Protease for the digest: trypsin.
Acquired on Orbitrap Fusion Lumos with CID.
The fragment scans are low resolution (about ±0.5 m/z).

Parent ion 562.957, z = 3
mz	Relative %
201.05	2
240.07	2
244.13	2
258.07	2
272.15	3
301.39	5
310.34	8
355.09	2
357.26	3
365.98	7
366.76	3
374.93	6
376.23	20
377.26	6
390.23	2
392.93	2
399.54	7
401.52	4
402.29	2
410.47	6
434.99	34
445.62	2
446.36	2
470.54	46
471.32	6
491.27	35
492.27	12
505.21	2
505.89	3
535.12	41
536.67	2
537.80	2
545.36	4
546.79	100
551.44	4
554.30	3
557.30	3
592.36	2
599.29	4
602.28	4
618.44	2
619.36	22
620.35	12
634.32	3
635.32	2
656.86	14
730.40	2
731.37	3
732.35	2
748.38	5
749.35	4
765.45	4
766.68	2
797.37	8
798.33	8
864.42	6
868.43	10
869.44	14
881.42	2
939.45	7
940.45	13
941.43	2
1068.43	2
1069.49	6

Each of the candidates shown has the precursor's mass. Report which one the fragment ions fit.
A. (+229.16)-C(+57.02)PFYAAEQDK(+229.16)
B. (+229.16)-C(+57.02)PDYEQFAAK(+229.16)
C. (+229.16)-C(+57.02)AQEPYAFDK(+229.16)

Answer: A, (+229.16)-C(+57.02)PFYAAEQDK(+229.16).

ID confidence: secure
Identified fragments:
376.23  y1
377.26  y1 M+1
390.23  b1
434.99  b5++
470.54  b6++
491.27  y2
492.27  y2 M+1
535.12  b7++
602.28  y3-NH3
619.36  y3
620.35  y3 M+1
634.32  b3
731.37  y4-NH3
732.35  y4-NH3 M+1
748.38  y4
797.37  b4
868.43  b5
939.45  b6
1068.43  b7